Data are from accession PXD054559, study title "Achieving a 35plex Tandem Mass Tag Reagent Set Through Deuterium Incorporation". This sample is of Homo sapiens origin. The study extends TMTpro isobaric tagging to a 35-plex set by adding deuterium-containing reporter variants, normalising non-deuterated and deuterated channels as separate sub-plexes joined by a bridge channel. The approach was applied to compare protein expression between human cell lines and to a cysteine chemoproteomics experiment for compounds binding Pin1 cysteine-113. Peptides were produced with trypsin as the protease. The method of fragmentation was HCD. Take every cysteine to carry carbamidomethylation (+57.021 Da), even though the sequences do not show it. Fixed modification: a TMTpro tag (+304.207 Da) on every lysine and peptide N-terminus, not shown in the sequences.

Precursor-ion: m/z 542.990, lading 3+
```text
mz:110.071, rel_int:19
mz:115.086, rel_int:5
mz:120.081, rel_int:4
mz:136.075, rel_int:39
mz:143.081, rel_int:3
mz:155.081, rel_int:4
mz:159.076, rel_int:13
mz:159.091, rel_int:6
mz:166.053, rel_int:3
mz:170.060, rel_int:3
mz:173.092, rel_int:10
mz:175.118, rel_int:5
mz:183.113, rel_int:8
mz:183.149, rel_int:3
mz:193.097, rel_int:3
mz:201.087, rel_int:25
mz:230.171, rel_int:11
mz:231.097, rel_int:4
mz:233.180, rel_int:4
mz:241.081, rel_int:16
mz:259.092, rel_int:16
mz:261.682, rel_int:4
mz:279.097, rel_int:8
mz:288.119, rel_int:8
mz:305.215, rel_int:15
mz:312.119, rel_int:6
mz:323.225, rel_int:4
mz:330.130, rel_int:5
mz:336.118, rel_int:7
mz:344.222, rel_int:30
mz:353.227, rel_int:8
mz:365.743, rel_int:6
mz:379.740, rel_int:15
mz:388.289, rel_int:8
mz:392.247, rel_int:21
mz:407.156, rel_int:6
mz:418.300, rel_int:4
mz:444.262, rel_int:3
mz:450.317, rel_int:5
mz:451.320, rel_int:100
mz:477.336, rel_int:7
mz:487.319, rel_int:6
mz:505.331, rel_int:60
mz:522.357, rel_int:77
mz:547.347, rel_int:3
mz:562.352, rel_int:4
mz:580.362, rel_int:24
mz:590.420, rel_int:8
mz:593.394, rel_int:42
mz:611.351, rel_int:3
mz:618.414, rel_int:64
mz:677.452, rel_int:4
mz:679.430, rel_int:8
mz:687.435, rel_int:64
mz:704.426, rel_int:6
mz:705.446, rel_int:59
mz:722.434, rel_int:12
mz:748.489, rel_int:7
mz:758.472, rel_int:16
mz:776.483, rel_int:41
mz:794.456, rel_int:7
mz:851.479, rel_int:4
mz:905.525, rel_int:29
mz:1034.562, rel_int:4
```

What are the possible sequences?
SLLSAEEAAK 99%

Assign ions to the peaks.
y1 +K at 451.32; y2 +A at 522.36; y2^2 at 261.68; y3 +A at 593.39; y4 +E at 722.43; y5 +E at 851.48; b1 +S at 392.25; b2 +L at 505.33; b3 +L at 618.41; b4 +S at 705.45; b5 +A at 776.48; b6 +E at 905.53; b7 +E at 1034.56; y4-18 at 704.43; b2-18 at 487.32; b4-18 at 687.44; b5-18 at 758.47; a2 at 477.34; a3 at 590.42; a4 at 677.45; a5 at 748.49; internal AA-28 at 115.09; internal AA at 143.08; internal SA at 159.08; internal AE-28 at 173.09; internal AE at 201.09; internal EE-28 at 231.10; internal EE-18 at 241.08; internal EE at 259.09; internal SAE at 288.12; internal AEE-18 at 312.12; internal AEE at 330.13; whole tag at 305.22